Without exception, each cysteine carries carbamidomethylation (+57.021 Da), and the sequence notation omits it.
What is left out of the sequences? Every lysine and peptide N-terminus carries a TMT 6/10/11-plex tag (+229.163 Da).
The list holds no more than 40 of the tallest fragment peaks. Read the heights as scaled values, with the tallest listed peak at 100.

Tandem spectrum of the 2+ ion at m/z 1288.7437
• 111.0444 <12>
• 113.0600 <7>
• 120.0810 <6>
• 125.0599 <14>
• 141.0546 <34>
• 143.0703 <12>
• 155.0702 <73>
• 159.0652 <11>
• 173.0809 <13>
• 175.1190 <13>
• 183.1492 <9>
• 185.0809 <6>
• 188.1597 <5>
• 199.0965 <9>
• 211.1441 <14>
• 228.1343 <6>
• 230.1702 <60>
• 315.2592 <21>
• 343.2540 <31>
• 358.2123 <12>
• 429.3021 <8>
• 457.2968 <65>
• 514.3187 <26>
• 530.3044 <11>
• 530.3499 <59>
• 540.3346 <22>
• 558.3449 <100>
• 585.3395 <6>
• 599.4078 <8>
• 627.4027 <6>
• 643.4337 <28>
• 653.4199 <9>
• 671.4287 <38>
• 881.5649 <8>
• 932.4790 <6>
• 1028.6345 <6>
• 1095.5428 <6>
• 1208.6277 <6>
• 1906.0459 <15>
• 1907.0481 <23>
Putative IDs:
* LNTIPLFVQLLYSSVENIQR	99%
Modifications: only the fixed ones; Chemical formula: C116[13C]4H195N28[15N]O33; Monoisotopic mass: 2575.4577 Da; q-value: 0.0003; Source protein: Junction plakoglobin (JUP, P14923); Position in protein: 583-602; Observed mass: 2575.473 Da
Peak labels:
- 120.0810: F immonium
- 175.1190: y1
- 183.1492: int(IP-CO)
- 211.1441: int(IP)
- 228.1343: int(VQ)
- 230.1702: tag ion
- 315.2592: a1
- 343.2540: b1
- 358.2123: int(PLF)
- 429.3021: a2
- 457.2968: b2
- 530.3044: y4
- 530.3499: a3
- 540.3346: b3-H2O
- 558.3449: b3
- 585.3395: int(PLFVQ)
- 643.4337: a4
- 653.4199: b4-H2O
- 671.4287: b4
- 881.5649: b6
- 932.4790: y8
- 1028.6345: b7
- 1095.5428: y9
- 1208.6277: y10
- 1906.0459: y16
- 1907.0481: y16 M+1

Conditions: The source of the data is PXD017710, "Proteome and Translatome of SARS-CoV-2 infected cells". Taxon: Homo sapiens. Digestion enzyme: trypsin. Precursors were fragmented using HCD; instrument: Q Exactive HF.